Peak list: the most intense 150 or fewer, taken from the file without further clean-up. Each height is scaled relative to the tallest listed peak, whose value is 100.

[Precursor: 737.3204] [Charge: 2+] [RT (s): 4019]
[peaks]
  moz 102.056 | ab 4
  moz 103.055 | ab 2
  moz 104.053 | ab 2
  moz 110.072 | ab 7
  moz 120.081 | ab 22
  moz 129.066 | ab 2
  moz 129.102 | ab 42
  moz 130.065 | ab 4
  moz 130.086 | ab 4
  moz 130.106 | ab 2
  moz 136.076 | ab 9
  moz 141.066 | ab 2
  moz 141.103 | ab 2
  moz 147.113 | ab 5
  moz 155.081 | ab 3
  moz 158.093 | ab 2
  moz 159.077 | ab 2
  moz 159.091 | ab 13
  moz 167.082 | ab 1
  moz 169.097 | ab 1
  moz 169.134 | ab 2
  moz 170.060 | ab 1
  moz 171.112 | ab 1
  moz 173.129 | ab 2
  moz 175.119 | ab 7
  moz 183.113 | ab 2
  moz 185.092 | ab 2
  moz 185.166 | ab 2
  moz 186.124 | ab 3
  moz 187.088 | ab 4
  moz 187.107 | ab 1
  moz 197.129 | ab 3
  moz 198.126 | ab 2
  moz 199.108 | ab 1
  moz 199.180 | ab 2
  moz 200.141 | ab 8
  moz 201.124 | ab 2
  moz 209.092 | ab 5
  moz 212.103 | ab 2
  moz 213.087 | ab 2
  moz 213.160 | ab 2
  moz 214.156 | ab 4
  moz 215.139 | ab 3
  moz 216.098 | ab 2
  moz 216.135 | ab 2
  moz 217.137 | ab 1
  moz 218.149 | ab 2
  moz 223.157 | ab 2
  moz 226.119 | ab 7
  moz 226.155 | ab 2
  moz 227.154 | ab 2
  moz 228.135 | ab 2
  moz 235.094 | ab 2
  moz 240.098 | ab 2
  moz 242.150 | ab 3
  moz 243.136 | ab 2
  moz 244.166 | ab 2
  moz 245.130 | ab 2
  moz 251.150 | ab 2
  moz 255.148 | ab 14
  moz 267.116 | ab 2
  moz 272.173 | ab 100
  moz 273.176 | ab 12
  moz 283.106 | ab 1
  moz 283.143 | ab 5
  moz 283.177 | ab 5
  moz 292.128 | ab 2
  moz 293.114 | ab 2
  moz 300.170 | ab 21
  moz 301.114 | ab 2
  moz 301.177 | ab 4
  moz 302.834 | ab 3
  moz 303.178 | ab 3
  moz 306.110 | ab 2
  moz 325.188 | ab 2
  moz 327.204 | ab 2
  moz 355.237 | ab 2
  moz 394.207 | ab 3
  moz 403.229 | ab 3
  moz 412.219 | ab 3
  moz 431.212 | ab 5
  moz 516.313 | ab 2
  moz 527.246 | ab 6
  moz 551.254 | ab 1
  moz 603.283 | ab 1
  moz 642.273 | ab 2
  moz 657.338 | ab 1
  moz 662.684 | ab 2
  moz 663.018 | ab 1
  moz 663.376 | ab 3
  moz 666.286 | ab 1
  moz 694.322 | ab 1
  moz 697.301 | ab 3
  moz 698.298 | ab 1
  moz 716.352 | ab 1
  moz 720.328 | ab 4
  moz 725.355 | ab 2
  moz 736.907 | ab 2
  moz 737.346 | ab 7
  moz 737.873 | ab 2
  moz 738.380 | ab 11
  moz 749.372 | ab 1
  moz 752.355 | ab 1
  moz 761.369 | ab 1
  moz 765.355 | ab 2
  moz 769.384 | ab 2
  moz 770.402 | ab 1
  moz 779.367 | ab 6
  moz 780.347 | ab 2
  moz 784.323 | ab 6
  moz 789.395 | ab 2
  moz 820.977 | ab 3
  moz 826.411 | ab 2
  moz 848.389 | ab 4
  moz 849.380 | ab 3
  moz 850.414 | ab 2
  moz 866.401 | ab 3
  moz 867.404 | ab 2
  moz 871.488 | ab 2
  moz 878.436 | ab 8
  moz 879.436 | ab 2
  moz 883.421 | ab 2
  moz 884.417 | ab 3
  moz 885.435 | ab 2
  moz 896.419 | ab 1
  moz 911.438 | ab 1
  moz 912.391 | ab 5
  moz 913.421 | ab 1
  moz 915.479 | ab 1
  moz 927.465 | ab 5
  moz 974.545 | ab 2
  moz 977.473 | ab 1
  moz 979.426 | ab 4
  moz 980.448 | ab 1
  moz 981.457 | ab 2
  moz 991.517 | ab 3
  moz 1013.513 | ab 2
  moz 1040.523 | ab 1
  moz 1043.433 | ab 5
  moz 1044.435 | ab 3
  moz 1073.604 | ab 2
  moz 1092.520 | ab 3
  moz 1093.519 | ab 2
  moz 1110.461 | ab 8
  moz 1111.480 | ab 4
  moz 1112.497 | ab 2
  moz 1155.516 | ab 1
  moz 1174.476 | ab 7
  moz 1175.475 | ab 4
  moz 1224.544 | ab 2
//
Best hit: WLMMQSYM[Oxidation]DPR (confidence 99%)
Formula: C64H96N16O18S3; Mass error: +0.8 ppm; Intensity explained: 37%; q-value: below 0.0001; Protein match: Protein PRRC2C (Prrc2c, Q3TLH4); Position in protein: 713-723; Protein's organism: Mus musculus; Precursor neutral mass: 1472.626 Da; Order not fixed by the main ion series: W1-L2, Y7-D9
Fragment ions: 175.119 -> y1 | 272.173 -> y2 | 697.301 -> y5 | 784.323 -> y6 | 912.391 -> y7 | 1043.433 -> y8 | 1174.476 -> y9 | 300.170 -> b2 | 431.212 -> b3 | 158.093 -> y1-NH3 | 255.148 -> y2-NH3 | 720.328 -> y6-CH4SO | 848.389 -> y7-CH4SO | 104.053 -> immonium M | 136.076 -> immonium Y | 159.091 -> immonium W | 273.176 -> y2+i | 301.177 -> b2+i | 1044.435 -> y8+i | 1175.475 -> y9+i

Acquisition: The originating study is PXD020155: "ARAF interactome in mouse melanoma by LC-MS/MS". The sample material stems from Mus musculus. Protease used: trypsin. MS/MS on Q Exactive HF-X, fragmentation by HCD.